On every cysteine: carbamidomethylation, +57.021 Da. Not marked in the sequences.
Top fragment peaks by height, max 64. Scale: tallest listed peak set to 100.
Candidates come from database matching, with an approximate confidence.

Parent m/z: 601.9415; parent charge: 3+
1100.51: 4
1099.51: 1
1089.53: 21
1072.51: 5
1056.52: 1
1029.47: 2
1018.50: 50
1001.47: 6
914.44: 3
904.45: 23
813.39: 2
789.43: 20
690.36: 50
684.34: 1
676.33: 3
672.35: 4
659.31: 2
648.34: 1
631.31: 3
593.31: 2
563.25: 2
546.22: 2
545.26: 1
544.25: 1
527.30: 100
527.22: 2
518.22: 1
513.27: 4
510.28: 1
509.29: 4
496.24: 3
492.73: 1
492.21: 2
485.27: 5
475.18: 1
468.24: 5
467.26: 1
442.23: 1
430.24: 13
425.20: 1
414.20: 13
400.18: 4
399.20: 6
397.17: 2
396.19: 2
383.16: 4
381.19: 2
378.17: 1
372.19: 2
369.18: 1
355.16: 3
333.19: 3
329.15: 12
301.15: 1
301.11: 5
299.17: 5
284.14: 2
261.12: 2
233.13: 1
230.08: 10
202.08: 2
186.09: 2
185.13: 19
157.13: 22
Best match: LNDSFADDLEN[Deamidated]GLHSR
Confidence: 35%
Labelled peaks: y3-H2O (381.19) | y3 (399.20) | y6 (684.34) | y7 (813.39)

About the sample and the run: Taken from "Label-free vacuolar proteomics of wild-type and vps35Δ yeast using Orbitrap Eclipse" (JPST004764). Derived from Saccharomyces cerevisiae. Sample details: strain: BY4741; material: isolated vacuoles; genotype: vps35 deletion; time: stationary phase. The sample was digested using trypsin. The spectra come from Orbitrap Eclipse, and fragmentation was by HCD.